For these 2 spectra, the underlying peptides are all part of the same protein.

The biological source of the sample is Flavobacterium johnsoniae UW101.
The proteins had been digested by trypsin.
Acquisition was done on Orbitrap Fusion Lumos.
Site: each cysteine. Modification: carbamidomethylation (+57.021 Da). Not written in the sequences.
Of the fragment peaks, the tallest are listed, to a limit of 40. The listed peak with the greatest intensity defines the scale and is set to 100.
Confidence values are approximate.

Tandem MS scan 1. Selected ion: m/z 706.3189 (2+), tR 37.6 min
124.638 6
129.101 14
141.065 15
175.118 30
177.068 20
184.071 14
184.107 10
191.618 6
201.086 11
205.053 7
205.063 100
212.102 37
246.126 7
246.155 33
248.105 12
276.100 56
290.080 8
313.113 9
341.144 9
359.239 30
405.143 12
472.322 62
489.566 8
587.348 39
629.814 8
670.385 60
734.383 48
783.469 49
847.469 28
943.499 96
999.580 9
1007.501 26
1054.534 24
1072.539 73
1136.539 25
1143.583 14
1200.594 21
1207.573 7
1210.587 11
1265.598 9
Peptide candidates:
1. M[+15.9949]GAECIM[+15.9949]DLLAR (confidence 0.99)
Labelled peaks:
m/z 175.118: y1
m/z 246.155: y2
m/z 359.239: y3
m/z 472.322: y4
m/z 587.348: y5
m/z 734.383: y6
m/z 847.469: y7
m/z 1007.501: y8
m/z 1136.539: y9
m/z 1207.573: y10
m/z 205.063: b2
m/z 276.100: b3
m/z 405.143: b4
m/z 670.385: y6-CH4SO
m/z 783.469: y7-CH4SO
m/z 943.499: y8-CH4SO
m/z 1072.539: y9-CH4SO
m/z 1143.583: y10-CH4SO
m/z 1200.594: y11-CH4SO
m/z 141.065: b2-CH4SO
m/z 212.102: b3-CH4SO
m/z 341.144: b4-CH4SO
m/z 177.068: a2
m/z 248.105: a3
m/z 201.086: internal-AE
m/z 290.080: internal-EC

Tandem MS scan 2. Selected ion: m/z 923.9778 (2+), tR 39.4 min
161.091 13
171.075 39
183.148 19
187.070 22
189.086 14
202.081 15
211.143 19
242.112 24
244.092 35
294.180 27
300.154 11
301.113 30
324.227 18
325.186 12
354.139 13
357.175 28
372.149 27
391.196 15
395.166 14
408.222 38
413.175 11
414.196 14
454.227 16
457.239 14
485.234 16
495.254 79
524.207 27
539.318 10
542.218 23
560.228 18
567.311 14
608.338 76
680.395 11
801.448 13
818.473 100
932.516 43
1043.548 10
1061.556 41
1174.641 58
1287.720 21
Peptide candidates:
1. STAGGGEIIENPILSNFK (confidence 0.99)
Labelled peaks:
m/z 294.180: y2
m/z 408.222: y3
m/z 495.254: y4
m/z 608.338: y5
m/z 818.473: y7
m/z 932.516: y8
m/z 1061.556: y9
m/z 1174.641: y10
m/z 1287.720: y11
m/z 189.086: b2
m/z 560.228: b7
m/z 391.196: y3-NH3
m/z 801.448: y7-NH3
m/z 1043.548: y9-H2O
m/z 171.075: b2-H2O
m/z 242.112: b3-H2O
m/z 413.175: b6-H2O
m/z 542.218: b7-H2O
m/z 161.091: a2
m/z 183.148: internal-PI-CO
m/z 187.070: internal-GE
m/z 202.081: internal-SN
m/z 211.143: internal-PI
m/z 244.092: internal-EN
m/z 300.154: internal-GEI
m/z 301.113: internal-GGGE
m/z 324.227: internal-PIL
m/z 325.186: internal-NPI
m/z 357.175: internal-IEN
m/z 454.227: internal-IENP

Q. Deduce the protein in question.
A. DNA-directed RNA polymerase subunit beta' (rpoC, A5FIJ4).

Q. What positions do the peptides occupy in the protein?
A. MGAECIMDLLAR (197-208), STAGGGEIIENPILSNFK (762-779).

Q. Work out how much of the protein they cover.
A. covered=30; length=1436 residues; coverage=2%